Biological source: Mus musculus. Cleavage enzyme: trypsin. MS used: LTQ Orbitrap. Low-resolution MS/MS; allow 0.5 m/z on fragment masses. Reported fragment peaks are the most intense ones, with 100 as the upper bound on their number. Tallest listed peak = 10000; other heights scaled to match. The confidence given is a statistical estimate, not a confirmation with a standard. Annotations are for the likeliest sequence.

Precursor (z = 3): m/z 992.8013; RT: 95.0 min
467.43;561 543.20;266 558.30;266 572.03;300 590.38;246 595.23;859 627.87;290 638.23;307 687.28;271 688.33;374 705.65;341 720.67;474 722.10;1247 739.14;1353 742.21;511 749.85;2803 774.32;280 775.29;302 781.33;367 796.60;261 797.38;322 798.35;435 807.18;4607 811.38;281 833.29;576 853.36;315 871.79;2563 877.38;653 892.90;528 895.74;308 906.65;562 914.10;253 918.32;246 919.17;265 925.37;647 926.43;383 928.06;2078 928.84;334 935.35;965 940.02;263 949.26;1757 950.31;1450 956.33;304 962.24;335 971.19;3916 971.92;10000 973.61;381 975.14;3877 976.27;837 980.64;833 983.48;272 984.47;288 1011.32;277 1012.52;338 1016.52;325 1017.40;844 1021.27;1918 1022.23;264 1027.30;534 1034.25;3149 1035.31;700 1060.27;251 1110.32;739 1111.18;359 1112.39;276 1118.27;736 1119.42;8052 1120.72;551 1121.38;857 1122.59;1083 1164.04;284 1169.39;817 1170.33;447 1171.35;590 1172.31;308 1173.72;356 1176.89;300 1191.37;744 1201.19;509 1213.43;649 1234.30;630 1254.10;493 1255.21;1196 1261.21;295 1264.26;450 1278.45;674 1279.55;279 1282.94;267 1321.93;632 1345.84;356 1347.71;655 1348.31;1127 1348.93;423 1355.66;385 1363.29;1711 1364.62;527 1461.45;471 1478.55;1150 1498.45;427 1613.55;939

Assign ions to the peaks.
y5 (595.23) | y6 +W (781.33) | y8 +DD (1011.32) | y12 (1498.45) | y12++ (749.85) | y13 +D (1613.55) | y13++ (807.18) | y14++ +E (871.79) | y15++ +I (928.06) | y16++ +S (971.92) | y17++ +V (1021.27) | y19++ +PV (1119.42) | y22++ +QNY (1321.93) | b6 (739.14) | b8 +PV (935.35) | b9 +V (1034.25) | b10 +S (1121.38) | b13 +IED (1478.55) | b22++ (1255.21) | b23++ +W (1348.31) | b6-NH3 (722.10) | b8-NH3 (918.32) | b9-NH3 (1017.40) | b9 M+1 (1035.31)

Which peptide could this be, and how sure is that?
SFVQNYPVVSIEDPFDQDDWGAWQK[Label:13C(6)] - 99%